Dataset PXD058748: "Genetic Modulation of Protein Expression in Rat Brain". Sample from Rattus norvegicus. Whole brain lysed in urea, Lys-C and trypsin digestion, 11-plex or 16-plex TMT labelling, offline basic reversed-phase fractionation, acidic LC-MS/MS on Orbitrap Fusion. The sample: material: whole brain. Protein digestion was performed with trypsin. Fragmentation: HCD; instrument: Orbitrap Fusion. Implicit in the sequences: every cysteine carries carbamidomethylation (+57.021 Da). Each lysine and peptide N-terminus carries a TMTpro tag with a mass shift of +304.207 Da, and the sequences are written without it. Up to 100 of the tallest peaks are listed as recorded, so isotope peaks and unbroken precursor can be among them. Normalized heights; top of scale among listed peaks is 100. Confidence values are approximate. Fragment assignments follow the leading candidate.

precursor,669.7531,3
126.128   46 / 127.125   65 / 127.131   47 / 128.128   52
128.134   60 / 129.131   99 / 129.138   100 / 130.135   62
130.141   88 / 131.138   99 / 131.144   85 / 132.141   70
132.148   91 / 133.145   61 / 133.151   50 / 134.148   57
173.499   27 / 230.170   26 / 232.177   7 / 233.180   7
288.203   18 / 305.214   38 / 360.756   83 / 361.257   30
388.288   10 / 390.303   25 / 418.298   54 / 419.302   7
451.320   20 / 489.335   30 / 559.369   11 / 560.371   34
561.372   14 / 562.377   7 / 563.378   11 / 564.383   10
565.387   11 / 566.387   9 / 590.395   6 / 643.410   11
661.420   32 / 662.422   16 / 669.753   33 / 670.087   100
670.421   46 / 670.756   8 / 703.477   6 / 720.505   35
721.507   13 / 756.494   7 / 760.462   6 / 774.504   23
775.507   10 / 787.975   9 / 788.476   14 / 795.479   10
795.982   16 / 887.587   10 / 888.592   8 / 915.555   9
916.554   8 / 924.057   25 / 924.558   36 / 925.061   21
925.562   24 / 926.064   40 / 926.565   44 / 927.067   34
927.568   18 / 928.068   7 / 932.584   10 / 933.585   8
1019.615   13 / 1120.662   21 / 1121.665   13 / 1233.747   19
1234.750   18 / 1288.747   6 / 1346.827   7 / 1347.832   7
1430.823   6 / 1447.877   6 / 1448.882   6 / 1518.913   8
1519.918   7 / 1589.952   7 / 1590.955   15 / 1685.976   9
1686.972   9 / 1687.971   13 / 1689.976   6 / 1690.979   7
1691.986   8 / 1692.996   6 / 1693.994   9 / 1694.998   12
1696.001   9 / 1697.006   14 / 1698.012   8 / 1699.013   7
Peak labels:
129.138 tag reporter
131.138 tag reporter
129.131 tag reporter
132.148 tag reporter
130.141 tag reporter
131.144 tag reporter
360.756 y3^2
132.141 tag reporter
127.125 tag reporter
130.135 tag reporter
133.145 tag reporter
128.134 tag reporter
134.148 tag reporter
418.298 b1
128.128 tag reporter
133.151 tag reporter
127.131 tag reporter
126.128 tag reporter
305.214 intact tag
720.505 y3
560.371 b3
669.753 precursor^3
661.420 b4
361.257 y3^2 13C
489.335 b2
390.303 a1
774.504 b5
1120.662 y7
451.320 y1
1233.747 y8
1234.750 y8 13C
795.982 y12^2 13C
662.422 b4 13C
561.372 b3 13C
721.507 y3 13C
1019.615 y6
1121.665 y7 13C
643.410 b4-H2O
887.587 b6
932.584 y5
795.479 y12^2
775.507 b5 13C
915.555 y5-NH3
933.585 y5 13C
1518.913 y11
916.554 y5-NH3 13C
888.592 b6 13C
1519.918 y11 13C
419.302 b1 13C
756.494 b5-H2O
1346.827 y9
1347.832 y9 13C
562.377 b3 13C2
1589.952 y12
1447.877 y10
590.395 y2-NH3
703.477 y3-NH3
1448.882 y10 13C
Best match: IAATILTSPDLRK
How sure: 99%
Monoisotopic mass: 2006.2385 Da | Explained intensity: 72% | Bond coverage: 10 of 12 | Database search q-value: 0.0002